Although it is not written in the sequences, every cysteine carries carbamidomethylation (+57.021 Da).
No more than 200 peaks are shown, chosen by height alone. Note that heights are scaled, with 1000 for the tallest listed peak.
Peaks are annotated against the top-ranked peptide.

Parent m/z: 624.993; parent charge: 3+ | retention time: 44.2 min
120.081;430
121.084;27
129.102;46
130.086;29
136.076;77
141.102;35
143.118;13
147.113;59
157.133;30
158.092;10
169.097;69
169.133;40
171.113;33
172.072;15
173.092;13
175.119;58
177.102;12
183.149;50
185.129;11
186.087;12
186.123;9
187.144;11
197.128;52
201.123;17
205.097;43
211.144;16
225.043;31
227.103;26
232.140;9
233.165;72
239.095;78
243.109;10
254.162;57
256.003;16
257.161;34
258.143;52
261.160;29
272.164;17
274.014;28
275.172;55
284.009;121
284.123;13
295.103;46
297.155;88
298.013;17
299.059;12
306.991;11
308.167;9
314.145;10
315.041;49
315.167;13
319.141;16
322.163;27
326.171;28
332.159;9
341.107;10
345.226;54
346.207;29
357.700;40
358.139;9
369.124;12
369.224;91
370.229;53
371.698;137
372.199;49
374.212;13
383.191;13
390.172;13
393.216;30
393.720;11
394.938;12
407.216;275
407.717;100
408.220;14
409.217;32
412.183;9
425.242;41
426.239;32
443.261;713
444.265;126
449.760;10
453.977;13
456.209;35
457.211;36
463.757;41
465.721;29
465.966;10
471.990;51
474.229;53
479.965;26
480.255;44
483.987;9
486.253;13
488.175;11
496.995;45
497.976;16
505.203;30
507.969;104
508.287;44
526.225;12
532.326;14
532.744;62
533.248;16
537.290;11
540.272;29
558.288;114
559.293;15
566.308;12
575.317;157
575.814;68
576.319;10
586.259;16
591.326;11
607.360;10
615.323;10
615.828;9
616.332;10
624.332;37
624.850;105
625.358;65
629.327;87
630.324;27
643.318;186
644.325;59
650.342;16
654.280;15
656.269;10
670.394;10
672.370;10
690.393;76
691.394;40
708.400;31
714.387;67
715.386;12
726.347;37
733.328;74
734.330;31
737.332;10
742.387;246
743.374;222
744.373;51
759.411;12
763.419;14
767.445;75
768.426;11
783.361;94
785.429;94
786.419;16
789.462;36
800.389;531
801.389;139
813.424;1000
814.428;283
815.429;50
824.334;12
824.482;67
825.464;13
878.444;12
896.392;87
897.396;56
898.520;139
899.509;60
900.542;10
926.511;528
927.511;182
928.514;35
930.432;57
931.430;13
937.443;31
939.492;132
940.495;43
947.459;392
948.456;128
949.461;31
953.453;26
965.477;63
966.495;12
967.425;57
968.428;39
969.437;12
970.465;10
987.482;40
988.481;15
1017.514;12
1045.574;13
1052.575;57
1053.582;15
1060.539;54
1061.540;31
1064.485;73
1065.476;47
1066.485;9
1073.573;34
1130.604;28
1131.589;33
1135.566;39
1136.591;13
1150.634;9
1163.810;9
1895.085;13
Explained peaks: y(1) +K at 147.113 | y(2) +Q at 275.172 | y(3) +A at 346.207 | y(4) +P at 443.261 | y(5) +D at 558.288 | y(6) +A at 629.327 | y(6)^2+ at 315.167 | y(7) +N at 743.374 | y(8) +G at 800.389 | y(9) +F at 947.459 | y(9)^2+ at 474.229 | y(10) +I at 1060.539 | y(11) +A at 1131.589 | b(2) +PR at 254.162 | b(4) +PE at 480.255 | b(5) +Y at 643.318 | b(5)^2+ at 322.163 | b(6) +V at 742.387 | b(6)^2+ at 371.698 | b(7) +A at 813.424 | b(7)^2+ at 407.216 | b(8) +I at 926.511 | b(8)^2+ at 463.757 | b(9) +F at 1073.573 | b(9)^2+ at 537.290 | b(10) +G at 1130.604 | y(1)-18 at 129.102 | y(1)-17 at 130.086 | y(2)-18 at 257.161 | y(2)-17 at 258.143 | y(4)-17 at 426.239 | y(5)-18 at 540.272 | y(7)-17 at 726.347 | y(8)-17 at 783.361 | y(9)-17 at 930.432 | y(9)-17^2+ at 465.721 | a(5) at 615.323 | a(7) at 785.429 | a(8) at 898.520 | int PA-28 at 141.102 | int VA-28 at 143.118 | int AI-28 at 157.133 | int NA-28 at 158.092 | int PA at 169.097 | int VA at 171.113 | int GN at 172.072 | int FG-28 at 177.102 | int AI at 185.129 | int NA at 186.087 | int FG at 205.097 | int PE at 227.103 | int IF-28 at 233.165 | int GNA at 243.109 | int IF at 261.160 | int ADP at 284.123 | int PAQ at 297.155 | int FGN at 319.141 | int GNAD at 358.139 | int DPAQ at 412.183 | imm(F) at 120.081 | imm(Y) at 136.076 | imm(F) M+1 at 121.084 | b(6)^2+ M+1 at 372.199 | b(7)^2+ M+1 at 407.717 | b(7)^2+ M+2 at 408.220 | y(4) M+1 at 444.265 | y(5) M+1 at 559.293 | y(6) M+1 at 630.324 | b(5) M+1 at 644.325 | y(7) M+1 at 744.373 | y(8) M+1 at 801.389 | b(7) M+1 at 814.428 | b(7) M+2 at 815.429 | b(8) M+1 at 927.511 | b(8) M+2 at 928.514 | y(9)-17 M+1 at 931.430 | y(9) M+1 at 948.456 | y(9) M+2 at 949.461 | y(10) M+1 at 1061.540
Leading candidate: PRPEYVAIFGNADPAQK
Chance of being right: 0.99
Mods: none
Formula: C85H129N23O25
Intensity explained: 67%
Cleavages seen: 14 of 16
Protein: Tectonic-3 (TCTN3, Q6NUS6)
Protein positions: 454-470
Protein's organism: Homo sapiens
Precursor neutral mass: 1871.957 Da

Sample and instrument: The biological material was derived from Homo sapiens. enzyme=trypsin. Spectra were acquired by HCD fragmentation.